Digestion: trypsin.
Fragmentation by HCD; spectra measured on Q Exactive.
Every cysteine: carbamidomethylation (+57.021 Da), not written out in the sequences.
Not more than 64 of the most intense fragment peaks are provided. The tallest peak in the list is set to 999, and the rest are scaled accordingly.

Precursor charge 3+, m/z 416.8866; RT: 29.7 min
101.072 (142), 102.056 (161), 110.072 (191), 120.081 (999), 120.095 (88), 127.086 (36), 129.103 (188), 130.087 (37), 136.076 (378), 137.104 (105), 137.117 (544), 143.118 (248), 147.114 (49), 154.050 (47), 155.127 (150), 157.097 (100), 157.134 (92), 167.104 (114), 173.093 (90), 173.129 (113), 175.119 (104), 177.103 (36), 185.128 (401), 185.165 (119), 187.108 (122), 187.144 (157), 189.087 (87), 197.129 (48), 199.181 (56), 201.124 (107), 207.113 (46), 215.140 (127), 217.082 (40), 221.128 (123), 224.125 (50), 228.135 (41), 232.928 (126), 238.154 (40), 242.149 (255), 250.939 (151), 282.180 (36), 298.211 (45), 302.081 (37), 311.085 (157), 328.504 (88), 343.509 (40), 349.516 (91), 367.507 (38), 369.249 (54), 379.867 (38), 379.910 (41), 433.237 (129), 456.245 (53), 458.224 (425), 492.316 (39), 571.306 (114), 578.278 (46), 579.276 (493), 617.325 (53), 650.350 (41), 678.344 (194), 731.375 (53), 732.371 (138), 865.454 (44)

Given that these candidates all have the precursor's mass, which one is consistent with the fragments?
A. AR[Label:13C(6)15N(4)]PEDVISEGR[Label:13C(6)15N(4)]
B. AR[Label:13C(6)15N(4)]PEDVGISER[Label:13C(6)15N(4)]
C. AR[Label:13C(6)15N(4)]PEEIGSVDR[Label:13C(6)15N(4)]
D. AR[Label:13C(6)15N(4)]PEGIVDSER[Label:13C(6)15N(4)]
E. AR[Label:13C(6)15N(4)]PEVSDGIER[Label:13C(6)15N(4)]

AR[Label:13C(6)15N(4)]PEDVISEGR[Label:13C(6)15N(4)], candidate A.

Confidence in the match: confident
Fragment ions: 579.28: b5 | 458.22: y4 | 185.13: y1 | 242.15: y2 | 678.34: b6 | 102.06: E immonium | 221.13: b2-NH3 | 571.31: y5 | 650.35: a6 | 238.15: b2